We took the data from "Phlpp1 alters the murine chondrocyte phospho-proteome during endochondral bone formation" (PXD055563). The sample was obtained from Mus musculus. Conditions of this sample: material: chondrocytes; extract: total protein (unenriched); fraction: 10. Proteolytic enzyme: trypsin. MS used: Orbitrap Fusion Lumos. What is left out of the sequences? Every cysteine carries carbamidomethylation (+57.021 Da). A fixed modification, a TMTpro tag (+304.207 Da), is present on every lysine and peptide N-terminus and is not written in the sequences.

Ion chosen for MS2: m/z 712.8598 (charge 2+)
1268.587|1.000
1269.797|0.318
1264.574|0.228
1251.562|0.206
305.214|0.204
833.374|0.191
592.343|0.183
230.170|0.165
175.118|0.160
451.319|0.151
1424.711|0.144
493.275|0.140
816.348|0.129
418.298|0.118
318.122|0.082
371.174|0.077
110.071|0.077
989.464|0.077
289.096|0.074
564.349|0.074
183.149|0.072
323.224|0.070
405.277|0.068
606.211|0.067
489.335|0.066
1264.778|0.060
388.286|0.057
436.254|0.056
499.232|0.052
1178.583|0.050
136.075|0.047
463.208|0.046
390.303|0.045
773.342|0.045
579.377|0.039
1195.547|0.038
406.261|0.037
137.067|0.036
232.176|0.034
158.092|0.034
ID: MGVPICGACR
P(correct): 99%
Chemical formula: C52[13C]7H102N16[15N]2O16S3
Monoisotopic mass: 1423.7059 Da
Precursor error: -0.6 ppm
Matched intensity: 37%
Backbone bonds with an ion: 5 of 9
Protein match: LIM and senescent cell antigen-like-containing domain protein 1 (Lims1, Q99JW4)
Protein positions: 188-197
Observed mass: 1423.705 Da
Peak labels:
m/z 175.118: y1
m/z 463.208: y4
m/z 833.374: y7
m/z 989.464: y9
m/z 436.254: b1
m/z 493.275: b2
m/z 592.343: b3
m/z 158.092: y1-NH3
m/z 318.122: y2-NH3
m/z 606.211: y5-NH3
m/z 816.348: y7-NH3
m/z 564.349: a3
m/z 1424.711: prec
m/z 289.096: int(CGA)
m/z 371.174: int(PIC)
m/z 499.232: int(PICGA)
m/z 305.214: cleaved tag